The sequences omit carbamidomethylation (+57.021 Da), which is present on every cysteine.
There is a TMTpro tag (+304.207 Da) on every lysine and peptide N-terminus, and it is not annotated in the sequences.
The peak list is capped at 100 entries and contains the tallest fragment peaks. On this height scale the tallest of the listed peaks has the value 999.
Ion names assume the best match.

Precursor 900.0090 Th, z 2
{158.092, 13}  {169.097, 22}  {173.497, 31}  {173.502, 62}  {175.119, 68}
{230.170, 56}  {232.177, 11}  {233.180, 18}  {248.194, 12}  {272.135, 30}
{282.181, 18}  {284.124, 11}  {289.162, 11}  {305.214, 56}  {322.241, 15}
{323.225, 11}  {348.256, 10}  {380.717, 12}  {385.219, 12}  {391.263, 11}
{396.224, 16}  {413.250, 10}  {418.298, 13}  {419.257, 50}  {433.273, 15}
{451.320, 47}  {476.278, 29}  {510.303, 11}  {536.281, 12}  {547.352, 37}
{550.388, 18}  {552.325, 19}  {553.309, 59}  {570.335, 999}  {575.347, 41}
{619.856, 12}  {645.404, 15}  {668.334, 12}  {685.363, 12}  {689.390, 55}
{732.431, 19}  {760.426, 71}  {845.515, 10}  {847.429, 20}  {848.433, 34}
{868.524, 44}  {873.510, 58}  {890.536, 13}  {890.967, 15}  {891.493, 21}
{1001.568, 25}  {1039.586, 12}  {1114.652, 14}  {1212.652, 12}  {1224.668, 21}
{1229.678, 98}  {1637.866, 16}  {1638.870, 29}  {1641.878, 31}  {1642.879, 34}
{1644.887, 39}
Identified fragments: y1 = 175.119 | y2 = 289.162 | y5 = 570.335 | y6 = 685.363 | y9 = 1039.586 | y11 = 1224.668 | b1 = 419.257 | b2 = 476.278 | b3 = 575.347 | b4 = 689.390 | b5 = 760.426 | b6 = 873.510 | b7 = 1001.568 | b8 = 1114.652 | b9 = 1229.678 | y1-NH3 = 158.092 | y2-NH3 = 272.135 | y3-NH3 = 385.219 | y5-NH3 = 553.309 | y6-NH3 = 668.334 | b9-NH3 = 1212.652 | a1 = 391.263 | a3 = 547.352 | a5 = 732.431 | a6 = 845.515 | parent-NH3 2+ = 891.493 | internal PA = 169.097 | internal PAL = 282.181 | internal DPA = 284.124 | internal PALN = 396.224 | cleaved tag = 305.214
Plausible peptides:
1. NGVNALQLDPALNR [confident, 99%]
Modified residues: only the fixed ones
Formula: C71[13C]7H132N22[15N]2O24
Calculated mass: 1798.0022 Da
Precursor error: +0.7 ppm
Neutral mass: 1798.003 Da
Stretches of unproven order: P10-L12

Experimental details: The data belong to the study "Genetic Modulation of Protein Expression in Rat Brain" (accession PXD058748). Sample source (organism): Rattus norvegicus. Conditions of this sample: material: whole brain. Proteins were proteolysed with trypsin. Acquisition: HCD on Orbitrap Fusion.